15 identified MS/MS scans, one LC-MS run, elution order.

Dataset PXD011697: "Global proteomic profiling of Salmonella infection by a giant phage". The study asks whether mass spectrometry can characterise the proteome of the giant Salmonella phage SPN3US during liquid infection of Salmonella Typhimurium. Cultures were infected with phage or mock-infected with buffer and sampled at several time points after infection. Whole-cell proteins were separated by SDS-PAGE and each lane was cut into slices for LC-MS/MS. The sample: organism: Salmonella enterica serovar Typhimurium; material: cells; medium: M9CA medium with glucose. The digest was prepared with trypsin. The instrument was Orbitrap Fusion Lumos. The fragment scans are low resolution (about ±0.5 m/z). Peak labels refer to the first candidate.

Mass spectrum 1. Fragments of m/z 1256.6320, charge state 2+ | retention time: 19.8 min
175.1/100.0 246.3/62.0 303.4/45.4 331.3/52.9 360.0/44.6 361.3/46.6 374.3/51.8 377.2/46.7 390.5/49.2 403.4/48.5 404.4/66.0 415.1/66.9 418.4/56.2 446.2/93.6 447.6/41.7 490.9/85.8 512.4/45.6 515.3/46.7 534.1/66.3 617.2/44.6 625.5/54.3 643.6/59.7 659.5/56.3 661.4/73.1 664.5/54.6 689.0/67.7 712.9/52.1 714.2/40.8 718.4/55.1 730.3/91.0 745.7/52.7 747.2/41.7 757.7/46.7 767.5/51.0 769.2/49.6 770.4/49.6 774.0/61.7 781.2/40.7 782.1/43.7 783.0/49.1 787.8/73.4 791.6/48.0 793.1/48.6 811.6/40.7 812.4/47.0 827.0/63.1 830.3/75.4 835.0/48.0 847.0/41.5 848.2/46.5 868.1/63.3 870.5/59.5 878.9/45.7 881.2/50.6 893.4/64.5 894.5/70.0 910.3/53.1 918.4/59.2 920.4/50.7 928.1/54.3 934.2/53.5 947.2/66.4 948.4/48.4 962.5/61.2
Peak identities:
y1	175.1
y2	246.3
y3	377.2
y8	962.5
b6	661.4
Assignment: [Acetyl]-M[Oxidation]ISTVALFWALC[Carbamidomethyl]VVC[Carbamidomethyl]IVNMAR
Estimated confidence: high
Competing matches: -
Neutral mass: 2511.249 Da

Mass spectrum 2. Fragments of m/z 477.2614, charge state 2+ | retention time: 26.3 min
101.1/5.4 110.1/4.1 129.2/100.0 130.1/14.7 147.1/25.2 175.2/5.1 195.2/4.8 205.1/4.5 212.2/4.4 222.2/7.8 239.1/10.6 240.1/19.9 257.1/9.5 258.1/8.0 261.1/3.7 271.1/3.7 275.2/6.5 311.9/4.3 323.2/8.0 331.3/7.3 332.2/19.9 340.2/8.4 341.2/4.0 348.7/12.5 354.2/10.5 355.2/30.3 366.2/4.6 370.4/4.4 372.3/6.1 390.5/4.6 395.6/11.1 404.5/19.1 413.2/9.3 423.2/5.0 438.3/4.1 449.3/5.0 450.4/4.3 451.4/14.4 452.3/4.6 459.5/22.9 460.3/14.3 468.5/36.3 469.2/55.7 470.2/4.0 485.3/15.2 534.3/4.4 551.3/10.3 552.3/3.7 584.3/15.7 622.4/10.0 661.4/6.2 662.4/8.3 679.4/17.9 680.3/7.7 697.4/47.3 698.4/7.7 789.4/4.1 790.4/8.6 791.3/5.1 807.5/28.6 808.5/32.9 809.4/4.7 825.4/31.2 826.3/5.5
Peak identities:
y1	147.1
y2	275.2
y3	332.2
y4	469.2
y5	584.3
y6	697.4
y7	825.4
y7++	413.2
b2	257.1
b3	370.4
b4	485.3
b5	622.4
b6	679.4
b7	807.5
y1-H2O	129.2
b2-H2O	239.1
b2-NH3	240.1
b6-H2O	661.4
b6-NH3	662.4
b7-H2O	789.4
b7-NH3	790.4
a1	101.1
b6++ or y6-H2O++	340.2
b7++ or y7-H2O++	404.5
p-H2O++	468.5
immonium H	110.1
y4 iso1	470.2
y6 iso1	698.4
b7-NH3 iso1	791.3
y7 iso1	826.3
Assignment: KQLDHGQK
Estimated confidence: very high
Competing matches: -
Neutral mass: 952.508 Da

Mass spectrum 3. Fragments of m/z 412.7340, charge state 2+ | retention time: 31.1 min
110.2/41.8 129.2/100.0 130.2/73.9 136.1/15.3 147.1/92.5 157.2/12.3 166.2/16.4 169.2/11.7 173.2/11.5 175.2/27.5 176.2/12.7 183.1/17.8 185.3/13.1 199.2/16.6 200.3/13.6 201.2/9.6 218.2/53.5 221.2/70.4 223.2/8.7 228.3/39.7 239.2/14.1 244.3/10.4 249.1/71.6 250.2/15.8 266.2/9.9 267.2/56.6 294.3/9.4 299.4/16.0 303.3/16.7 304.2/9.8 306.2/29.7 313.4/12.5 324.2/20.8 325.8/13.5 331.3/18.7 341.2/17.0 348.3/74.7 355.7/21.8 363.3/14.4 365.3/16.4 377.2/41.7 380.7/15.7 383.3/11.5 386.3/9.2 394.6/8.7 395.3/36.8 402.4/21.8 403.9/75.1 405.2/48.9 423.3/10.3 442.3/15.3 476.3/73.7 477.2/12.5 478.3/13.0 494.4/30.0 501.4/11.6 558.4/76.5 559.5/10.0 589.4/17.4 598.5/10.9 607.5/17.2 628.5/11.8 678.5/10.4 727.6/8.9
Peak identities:
y1	147.1
y2	218.2
y3	331.3
y4	402.4
y5	501.4
y6	558.4
y7++	348.3
b2	267.2
b3	324.2
b4	423.3
b5	494.4
b6	607.5
y1-H2O	129.2
b2-H2O	249.1
b3-H2O	306.2
b4-H2O	405.2
b5-H2O	476.3
b6-H2O	589.4
a2	239.2
b7 or y7-NH3	678.5
p-H2O++	403.9
immonium H	110.2
b5-H2O iso1	477.2
y6 iso1	559.5
Assignment: EHGVALAK
Estimated confidence: very high
Competing matches: -
Neutral mass: 823.453 Da

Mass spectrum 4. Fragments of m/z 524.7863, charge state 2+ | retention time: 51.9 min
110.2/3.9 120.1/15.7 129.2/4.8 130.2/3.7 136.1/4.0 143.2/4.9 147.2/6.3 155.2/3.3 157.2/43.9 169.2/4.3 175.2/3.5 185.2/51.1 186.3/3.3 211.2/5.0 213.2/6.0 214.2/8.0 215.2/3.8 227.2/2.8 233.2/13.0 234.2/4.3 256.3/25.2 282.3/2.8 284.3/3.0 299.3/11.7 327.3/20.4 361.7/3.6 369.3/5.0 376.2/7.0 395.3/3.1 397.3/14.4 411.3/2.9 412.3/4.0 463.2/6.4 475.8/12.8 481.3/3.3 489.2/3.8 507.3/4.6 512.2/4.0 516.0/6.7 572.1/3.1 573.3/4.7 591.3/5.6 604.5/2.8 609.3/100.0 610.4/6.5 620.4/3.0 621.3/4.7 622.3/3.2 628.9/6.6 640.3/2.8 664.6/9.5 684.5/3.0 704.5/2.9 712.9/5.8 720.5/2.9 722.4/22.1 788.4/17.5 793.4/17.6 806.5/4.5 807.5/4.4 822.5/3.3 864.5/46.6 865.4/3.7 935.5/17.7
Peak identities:
y1	147.2
y2	234.2
y3	397.3
y4	512.2
y5	609.3
y6	722.4
y6++	361.7
y7	793.4
y8	864.5
y9	935.5
b2	185.2
b3	256.3
b4	327.3
y1-H2O	129.2
y5-H2O	591.3
y6-H2O	704.5
a2	157.2
a4	299.3
a5	412.3
immonium Y	136.1
y5 iso1	610.4
y8 iso1	865.4
Assignment: LAAAIPDYSK
Estimated confidence: very high
Competing matches: -
Neutral mass: 1047.558 Da

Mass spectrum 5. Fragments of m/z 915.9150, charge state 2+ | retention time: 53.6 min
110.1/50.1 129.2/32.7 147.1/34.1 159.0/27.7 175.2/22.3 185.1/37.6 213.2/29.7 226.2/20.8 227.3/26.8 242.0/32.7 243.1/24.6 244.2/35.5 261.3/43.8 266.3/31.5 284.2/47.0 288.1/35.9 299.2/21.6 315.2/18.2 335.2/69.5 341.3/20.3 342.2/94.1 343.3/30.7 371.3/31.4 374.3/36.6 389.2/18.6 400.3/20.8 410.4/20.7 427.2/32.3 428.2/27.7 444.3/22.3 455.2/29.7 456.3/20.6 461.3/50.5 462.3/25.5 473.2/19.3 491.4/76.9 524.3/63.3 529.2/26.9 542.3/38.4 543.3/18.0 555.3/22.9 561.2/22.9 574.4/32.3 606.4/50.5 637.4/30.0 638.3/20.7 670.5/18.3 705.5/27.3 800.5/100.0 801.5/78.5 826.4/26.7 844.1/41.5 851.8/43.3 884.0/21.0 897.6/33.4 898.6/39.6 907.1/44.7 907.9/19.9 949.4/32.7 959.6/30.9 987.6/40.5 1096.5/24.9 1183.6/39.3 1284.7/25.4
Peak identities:
y1	147.1
y3	335.2
y5	491.4
y6	606.4
y7	705.5
y9	949.4
y10	1096.5
y11	1183.6
y12	1284.7
b2	159.0
y1-H2O	129.2
y5-H2O	473.2
b4-H2O	299.2
b6-H2O	529.2
p-H2O++	907.1
Assignment: GTTGETTSFDEVDGVTSK
Estimated confidence: very high
Competing matches: -
Neutral mass: 1829.815 Da

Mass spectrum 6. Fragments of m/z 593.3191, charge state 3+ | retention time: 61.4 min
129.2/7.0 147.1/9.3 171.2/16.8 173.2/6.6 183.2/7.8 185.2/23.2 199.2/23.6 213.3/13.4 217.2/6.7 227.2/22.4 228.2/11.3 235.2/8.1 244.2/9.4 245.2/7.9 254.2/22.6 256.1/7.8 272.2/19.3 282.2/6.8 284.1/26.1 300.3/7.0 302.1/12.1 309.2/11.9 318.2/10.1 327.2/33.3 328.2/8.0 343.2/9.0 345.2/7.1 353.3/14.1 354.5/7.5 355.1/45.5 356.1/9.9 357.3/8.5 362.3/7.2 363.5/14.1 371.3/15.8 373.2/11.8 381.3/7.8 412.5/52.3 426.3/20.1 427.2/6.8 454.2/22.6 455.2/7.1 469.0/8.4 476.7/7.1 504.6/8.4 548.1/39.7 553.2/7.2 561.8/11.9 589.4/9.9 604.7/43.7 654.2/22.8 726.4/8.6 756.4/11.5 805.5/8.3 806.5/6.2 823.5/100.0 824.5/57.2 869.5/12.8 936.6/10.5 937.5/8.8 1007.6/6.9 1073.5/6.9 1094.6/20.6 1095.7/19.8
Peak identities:
y1	147.1
y4	362.3
y6	589.4
y7	726.4
y8	823.5
y8++	412.5
y9	936.6
y9++	469.0
y10	1007.6
y10++	504.6
y11	1094.6
y11++	548.1
y12++	604.7
y13++	654.2
b3	302.1
b4	373.2
y1-H2O	129.2
y8-H2O	805.5
b2-H2O	227.2
b3-H2O	284.1
b4-H2O	355.1
b5-H2O	454.2
b6-H2O	553.2
a2	217.2
b4-H2O iso1	356.1
b5-H2O iso1	455.2
y8 iso1	824.5
Assignment: EDGAVVISALPHQVSGAK
Estimated confidence: very high
Competing matches: -
Neutral mass: 1776.935 Da

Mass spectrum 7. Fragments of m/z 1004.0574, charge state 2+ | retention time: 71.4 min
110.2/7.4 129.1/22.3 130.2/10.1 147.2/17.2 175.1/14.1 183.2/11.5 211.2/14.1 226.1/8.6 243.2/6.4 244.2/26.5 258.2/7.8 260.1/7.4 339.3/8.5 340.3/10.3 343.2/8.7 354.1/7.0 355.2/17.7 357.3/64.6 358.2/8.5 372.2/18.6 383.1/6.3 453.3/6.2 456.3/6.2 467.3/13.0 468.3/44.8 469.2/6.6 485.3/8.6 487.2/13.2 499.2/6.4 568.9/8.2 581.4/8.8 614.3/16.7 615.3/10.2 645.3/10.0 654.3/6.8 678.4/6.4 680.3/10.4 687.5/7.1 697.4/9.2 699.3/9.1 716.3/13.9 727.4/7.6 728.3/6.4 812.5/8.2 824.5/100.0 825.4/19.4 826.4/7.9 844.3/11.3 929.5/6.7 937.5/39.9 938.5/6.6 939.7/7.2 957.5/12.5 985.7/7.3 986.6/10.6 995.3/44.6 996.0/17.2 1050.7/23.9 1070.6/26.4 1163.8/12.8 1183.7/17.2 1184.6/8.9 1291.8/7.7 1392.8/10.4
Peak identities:
y1	147.2
y2	260.1
y3	357.3
y4	485.3
y5	614.3
y6	727.4
y7	824.5
y8	937.5
y9	1050.7
y10	1163.8
y11	1291.8
y12	1392.8
b2	244.2
b3	372.2
b4	487.2
b5	615.3
b6	716.3
b7	844.3
b8	957.5
b9	1070.6
b10	1183.7
y1-H2O	129.1
y2-NH3	243.2
y3-H2O	339.3
y3-NH3	340.3
y4-H2O	467.3
y4-NH3	468.3
b2-H2O	226.1
b3-H2O	354.1
b3-NH3	355.2
b6-NH3	699.3
a8	929.5
b12++ or y12++	697.4
p-H2O++	995.3
y3 iso1	358.2
y7 iso1	825.4
y8 iso1	938.5
b10 iso1	1184.6
Assignment: NEQDKTQLIIPLEQPLK
Estimated confidence: very high
Competing matches: -
Neutral mass: 2006.100 Da

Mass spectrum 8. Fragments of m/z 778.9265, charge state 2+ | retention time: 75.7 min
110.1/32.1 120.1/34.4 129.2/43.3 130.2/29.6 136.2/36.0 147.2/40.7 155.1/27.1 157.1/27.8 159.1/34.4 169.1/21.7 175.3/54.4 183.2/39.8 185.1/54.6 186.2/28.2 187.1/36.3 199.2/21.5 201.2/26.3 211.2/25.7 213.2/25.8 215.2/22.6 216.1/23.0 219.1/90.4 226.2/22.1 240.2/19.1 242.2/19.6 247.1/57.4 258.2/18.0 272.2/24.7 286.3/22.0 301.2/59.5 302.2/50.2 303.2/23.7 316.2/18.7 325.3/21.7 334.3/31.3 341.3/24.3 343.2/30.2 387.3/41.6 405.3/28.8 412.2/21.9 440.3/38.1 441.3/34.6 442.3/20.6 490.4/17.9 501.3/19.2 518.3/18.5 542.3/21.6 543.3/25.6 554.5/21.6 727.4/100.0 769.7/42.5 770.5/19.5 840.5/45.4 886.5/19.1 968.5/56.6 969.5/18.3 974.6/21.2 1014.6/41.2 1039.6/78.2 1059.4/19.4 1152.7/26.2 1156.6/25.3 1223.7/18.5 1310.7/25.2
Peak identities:
y1	175.3
y3	387.3
y4	501.3
y6	727.4
y7	840.5
y8	968.5
y9	1039.6
y10	1152.7
y11	1223.7
y12	1310.7
b2	247.1
b3	334.3
b4	405.3
b5	518.3
y1-H2O	157.1
b3-H2O	316.2
a1	120.1
a2	219.1
p-H2O++	769.7
y8 iso1	969.5
Assignment: M[Oxidation]VSALAQLPENVLR
Estimated confidence: very high
Competing matches: -
Neutral mass: 1555.838 Da

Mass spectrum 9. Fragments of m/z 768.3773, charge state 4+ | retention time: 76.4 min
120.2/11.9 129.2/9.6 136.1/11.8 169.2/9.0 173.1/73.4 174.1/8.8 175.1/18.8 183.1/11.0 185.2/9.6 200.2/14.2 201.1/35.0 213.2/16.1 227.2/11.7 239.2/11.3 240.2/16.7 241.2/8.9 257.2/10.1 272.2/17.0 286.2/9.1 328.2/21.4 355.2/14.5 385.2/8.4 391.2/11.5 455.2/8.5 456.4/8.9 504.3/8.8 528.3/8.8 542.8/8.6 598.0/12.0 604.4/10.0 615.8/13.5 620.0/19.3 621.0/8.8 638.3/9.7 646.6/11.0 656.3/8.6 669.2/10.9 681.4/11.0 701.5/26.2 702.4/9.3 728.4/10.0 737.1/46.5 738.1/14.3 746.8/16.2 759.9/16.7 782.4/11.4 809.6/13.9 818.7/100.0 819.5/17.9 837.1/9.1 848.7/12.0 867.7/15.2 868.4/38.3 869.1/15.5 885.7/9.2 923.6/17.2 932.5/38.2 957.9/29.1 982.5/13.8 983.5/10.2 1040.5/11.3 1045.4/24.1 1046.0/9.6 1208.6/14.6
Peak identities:
y1	175.1
y11++	620.0
y12++	701.5
y13++	737.1
y14++	818.7
y15++	868.4
y22+++	848.7
b2	201.1
b3	272.2
b5	528.3
b9	982.5
b11	1208.6
b2-H2O	183.1
a2	173.1
immonium Y	136.1
b9 iso1	983.5
Assignment: SLAQQKPNDPEQVYAYGLYLSGSDRDR
Estimated confidence: very high
Competing matches: -
Neutral mass: 3069.480 Da

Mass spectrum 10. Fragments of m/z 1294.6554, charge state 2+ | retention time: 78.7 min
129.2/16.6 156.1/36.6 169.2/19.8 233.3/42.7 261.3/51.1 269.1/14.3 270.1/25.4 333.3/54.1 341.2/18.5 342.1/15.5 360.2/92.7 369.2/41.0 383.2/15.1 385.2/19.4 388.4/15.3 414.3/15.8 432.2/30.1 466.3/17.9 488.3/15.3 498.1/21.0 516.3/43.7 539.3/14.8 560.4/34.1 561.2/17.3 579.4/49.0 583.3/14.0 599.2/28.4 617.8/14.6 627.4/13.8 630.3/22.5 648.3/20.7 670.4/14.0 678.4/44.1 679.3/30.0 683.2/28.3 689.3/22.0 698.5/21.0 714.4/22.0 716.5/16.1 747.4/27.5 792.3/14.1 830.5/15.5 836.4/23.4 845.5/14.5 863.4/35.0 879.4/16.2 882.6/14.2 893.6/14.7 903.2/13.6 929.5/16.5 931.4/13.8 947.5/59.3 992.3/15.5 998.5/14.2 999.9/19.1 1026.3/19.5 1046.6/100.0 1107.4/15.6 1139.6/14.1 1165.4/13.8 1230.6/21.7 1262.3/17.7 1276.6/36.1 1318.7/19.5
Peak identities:
y3	333.3
y5	560.4
y6	689.3
y7	836.4
y9	1046.6
y12	1318.7
b2	261.3
b3	360.2
b6	648.3
b7	747.4
y1-H2O	129.2
b5-H2O	516.3
b6-H2O	630.3
b8-H2O	830.5
a2	233.3
Assignment: M[Oxidation]LVSSNVTM[Oxidation]QFGSKPLFENISVK
Estimated confidence: high
Competing matches: -
Neutral mass: 2587.296 Da

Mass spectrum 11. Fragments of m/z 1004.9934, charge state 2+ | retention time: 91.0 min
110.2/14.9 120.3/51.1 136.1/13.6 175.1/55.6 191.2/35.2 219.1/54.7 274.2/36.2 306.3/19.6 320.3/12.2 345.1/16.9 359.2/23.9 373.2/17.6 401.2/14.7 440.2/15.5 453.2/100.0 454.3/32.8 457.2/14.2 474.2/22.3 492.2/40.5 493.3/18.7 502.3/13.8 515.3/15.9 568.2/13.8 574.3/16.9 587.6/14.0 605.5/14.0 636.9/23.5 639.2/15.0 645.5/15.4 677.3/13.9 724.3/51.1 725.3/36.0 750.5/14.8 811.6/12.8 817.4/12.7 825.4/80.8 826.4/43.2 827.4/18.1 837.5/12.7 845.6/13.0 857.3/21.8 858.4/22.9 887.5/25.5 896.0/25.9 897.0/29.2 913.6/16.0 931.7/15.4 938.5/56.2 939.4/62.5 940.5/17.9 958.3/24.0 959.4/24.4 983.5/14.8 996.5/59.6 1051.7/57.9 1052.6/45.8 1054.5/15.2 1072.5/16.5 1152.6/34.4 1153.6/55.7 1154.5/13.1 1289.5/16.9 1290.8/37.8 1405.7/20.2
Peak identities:
y1	175.1
y3	453.2
y4	568.2
y6	724.3
y7	825.4
y8	938.5
y9	1051.7
y10	1152.6
y11	1289.5
y11++	645.5
y14++	817.4
y15++	845.6
y16++	896.0
y17++	931.7
b2	219.1
b3	320.3
b5	492.2
b8	857.3
b9	958.3
y13-H2O++	750.5
b4-H2O	359.2
b5-H2O	474.2
a2	191.2
immonium H	110.2
y3 iso1	454.3
y7 iso1	826.4
y9 iso1	1052.6
Assignment: FATGDIDHTLLTGVDFMR
Estimated confidence: very high
Competing matches: -
Neutral mass: 2007.972 Da

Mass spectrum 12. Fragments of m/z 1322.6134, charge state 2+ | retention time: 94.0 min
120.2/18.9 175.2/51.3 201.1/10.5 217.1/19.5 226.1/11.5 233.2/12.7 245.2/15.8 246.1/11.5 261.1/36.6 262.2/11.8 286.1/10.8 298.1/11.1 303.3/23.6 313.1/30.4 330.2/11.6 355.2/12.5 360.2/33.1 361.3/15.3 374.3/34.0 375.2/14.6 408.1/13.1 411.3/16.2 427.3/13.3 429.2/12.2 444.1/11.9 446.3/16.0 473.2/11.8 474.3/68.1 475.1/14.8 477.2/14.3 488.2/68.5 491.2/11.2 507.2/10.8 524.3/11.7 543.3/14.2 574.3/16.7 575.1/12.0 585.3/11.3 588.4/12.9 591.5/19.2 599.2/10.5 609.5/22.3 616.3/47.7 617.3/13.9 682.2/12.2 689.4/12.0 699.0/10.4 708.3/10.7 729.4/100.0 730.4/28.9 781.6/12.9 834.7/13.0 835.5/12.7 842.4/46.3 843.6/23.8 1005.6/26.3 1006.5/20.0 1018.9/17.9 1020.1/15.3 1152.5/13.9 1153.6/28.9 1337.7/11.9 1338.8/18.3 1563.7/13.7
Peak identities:
y1	175.2
y2	303.3
y3	374.3
y4	488.2
y5	616.3
y6	729.4
y7	842.4
y8	1005.6
y9	1152.5
y11	1337.7
b2	261.1
b3	408.1
y2-NH3	286.1
b4-H2O	477.2
b6-NH3	689.4
a2	233.2
immonium F	120.2
y5 iso1	617.3
y6 iso1	730.4
y7 iso1	843.6
y8 iso1	1006.5
Assignment: MEFSNPFDNPQGQFYILQNAQR
Estimated confidence: very high
Competing matches: -
Neutral mass: 2643.212 Da

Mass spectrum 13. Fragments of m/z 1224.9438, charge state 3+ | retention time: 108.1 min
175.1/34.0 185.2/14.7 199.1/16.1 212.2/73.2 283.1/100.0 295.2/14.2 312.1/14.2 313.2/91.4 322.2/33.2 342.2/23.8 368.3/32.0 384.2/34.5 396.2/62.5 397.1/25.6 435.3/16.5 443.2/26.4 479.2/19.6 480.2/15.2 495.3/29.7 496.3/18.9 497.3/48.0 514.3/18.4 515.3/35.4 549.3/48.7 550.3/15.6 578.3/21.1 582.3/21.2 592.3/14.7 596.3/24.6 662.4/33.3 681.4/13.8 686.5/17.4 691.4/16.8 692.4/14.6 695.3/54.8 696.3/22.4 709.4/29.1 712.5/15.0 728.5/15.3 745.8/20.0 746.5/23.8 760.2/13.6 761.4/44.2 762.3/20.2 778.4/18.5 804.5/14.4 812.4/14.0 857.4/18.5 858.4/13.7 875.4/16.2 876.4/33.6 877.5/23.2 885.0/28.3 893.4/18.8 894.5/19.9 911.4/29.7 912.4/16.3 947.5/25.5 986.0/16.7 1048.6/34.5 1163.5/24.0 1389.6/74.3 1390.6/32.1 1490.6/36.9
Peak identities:
y1	175.1
y2	322.2
y3	435.3
y4	549.3
y5	662.4
y6	761.4
y7	876.4
y8	947.5
y9	1048.6
y10	1163.5
y10++	582.3
y12	1389.6
y12++	695.3
y13	1490.6
y13++	745.8
b5	515.3
b8	812.4
b9	911.4
b20++	986.0
b4-H2O	396.2
b5-H2O	497.3
b7-H2O	681.4
b9-NH3	894.5
b9-H2O or b18++	893.4
y4 iso1	550.3
y6 iso1	762.3
y7 iso1	877.5
b9 iso1	912.4
y12 iso1	1390.6
Assignment: AMPNTPSLVNAGM[Oxidation]TSVTPNALVTPEDTADVLNIFR
Estimated confidence: high
Competing matches: -
Neutral mass: 3671.810 Da

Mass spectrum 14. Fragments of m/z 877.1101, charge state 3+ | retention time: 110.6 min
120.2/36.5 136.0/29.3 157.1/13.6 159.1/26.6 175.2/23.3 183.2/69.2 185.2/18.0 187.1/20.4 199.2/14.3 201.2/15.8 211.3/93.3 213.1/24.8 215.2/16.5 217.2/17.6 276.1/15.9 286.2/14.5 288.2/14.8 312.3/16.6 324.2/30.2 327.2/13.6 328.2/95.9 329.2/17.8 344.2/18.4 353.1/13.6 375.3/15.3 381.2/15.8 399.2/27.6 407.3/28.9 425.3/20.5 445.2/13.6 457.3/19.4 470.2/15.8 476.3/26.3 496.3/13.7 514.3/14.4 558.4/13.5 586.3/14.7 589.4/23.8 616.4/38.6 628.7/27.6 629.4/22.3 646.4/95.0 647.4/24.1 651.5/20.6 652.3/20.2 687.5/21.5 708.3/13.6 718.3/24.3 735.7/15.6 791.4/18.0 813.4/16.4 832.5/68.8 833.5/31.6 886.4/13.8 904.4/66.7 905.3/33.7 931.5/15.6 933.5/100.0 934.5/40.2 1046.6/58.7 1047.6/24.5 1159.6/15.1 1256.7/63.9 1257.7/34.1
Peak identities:
y1	175.2
y2	276.1
y3	375.3
y4	476.3
y5	589.4
y6	646.4
y7	832.5
y8	933.5
y9	1046.6
y10	1159.6
y11	1256.7
b2	211.3
b4	457.3
b5	558.4
b6	718.3
b7	904.4
b10++	616.4
b12++	687.5
b7-H2O	886.4
a2	183.2
immonium W	159.1
y6 iso1	647.4
y7 iso1	833.5
b7 iso1	905.3
y8 iso1	934.5
y9 iso1	1047.6
y11 iso1	1257.7
Assignment: LPVM[Oxidation]TC[Carbamidomethyl]WPDDAAPLITWGLTVTR
Estimated confidence: very high
Competing matches: -
Neutral mass: 2628.308 Da

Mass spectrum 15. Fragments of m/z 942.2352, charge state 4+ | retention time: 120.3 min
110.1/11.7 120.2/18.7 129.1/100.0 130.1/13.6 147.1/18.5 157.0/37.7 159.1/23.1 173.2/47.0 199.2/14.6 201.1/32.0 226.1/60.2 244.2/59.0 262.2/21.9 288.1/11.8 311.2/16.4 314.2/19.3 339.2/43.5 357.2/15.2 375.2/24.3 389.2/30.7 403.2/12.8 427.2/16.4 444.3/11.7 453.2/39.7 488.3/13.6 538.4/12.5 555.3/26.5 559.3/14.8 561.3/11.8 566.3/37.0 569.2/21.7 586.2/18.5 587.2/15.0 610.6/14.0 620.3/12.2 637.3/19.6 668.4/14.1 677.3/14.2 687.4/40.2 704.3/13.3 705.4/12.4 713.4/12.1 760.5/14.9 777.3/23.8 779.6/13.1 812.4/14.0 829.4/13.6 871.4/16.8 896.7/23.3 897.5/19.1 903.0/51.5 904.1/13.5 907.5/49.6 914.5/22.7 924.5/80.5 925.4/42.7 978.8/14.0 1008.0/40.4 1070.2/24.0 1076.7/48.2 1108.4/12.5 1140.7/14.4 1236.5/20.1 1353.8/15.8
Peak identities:
y1	147.1
y2	262.2
y3	375.2
y4	488.3
y11	1236.5
y14++	779.6
y16++	871.4
y20++	1076.7
y25++	1353.8
y25+++	903.0
y28+++	1008.0
y30+++	1108.4
b2	157.0
b3	244.2
b4	357.2
b5	444.3
b3-H2O	226.1
b4-H2O	339.2
a2 or y1-H2O	129.1
y5 or b6	559.3
y12++ or b13++	687.4
y29+++ or b30+++	1070.2
y21++ or b22++	1140.7
immonium H	110.1
immonium F	120.2
immonium W	159.1
Assignment: GVSLSDWSDLPDTLKPALEAIALHGTEENFALLDK
Estimated confidence: very high
Competing matches: -
Neutral mass: 3764.912 Da